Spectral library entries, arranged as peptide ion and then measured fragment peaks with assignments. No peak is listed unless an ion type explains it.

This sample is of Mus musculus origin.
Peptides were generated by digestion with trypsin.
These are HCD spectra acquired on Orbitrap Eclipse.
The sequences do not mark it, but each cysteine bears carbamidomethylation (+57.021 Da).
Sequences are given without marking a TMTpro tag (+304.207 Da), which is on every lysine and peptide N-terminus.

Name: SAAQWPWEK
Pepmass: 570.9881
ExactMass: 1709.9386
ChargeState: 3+
peak_mz: [159.092,256.145,284.140,305.215,375.211,383.725,392.246,413.182,432.251,435.289,451.320,463.284,506.326,525.290,534.321,562.352,580.363,634.385,662.379,766.442,820.464,845.489,848.458,863.494]
i: [60,13,12,6,6,4,6,3,16,3,39,21,4,2,35,10,53,16,100,31,12,2,21,43]
ann: ["imm. W","int(WP-CO)","int(WP)","intact tag","y3-NH3^2","y3^2","b1","int(PWE)","y4^2","a2","y1","b2","a3","y5^2","b3","y2-H2O","y2","a4","b4","y3","a5","y4-H2O","b5","y4"]
Assignment confidence: 0.99